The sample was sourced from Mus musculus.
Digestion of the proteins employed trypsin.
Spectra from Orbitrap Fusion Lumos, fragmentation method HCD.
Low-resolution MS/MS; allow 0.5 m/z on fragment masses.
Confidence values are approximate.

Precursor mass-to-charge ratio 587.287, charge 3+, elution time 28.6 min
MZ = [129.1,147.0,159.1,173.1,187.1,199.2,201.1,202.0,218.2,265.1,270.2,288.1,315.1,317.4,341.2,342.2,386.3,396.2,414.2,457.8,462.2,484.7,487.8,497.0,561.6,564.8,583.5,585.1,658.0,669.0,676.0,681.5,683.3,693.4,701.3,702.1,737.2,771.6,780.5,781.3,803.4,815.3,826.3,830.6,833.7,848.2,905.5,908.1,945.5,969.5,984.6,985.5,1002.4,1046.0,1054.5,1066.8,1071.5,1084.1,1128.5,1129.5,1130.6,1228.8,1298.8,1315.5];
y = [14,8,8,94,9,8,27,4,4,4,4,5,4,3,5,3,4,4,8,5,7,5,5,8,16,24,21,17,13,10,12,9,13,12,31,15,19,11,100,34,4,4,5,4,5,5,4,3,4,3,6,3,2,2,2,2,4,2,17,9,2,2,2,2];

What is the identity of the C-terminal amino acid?
Lysine (K).

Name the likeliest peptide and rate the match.
* SISASSVGSSLQDHQEK, 99%

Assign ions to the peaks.
* 129.1 = y1-H2O
* 147.0 = y1
* 173.1 = a2
* 201.1 = b2
* 270.2 = b3-H2O
* 288.1 = b3
* 341.2 = b4-H2O
* 386.3 = y3-H2O
* 564.8 = y10²⁺
* 658.0 = y12²⁺
* 701.3 = y13²⁺
* 737.2 = y14²⁺
* 771.6 = y15-H2O²⁺
* 780.5 = y15²⁺
* 984.6 = y8
* 985.5 = y8 M+1
* 1054.5 = y9-NH3
* 1071.5 = y9
* 1128.5 = y10
* 1129.5 = y10 M+1

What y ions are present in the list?
y1, y8, y9, y10, y12, y13, y14 and y15.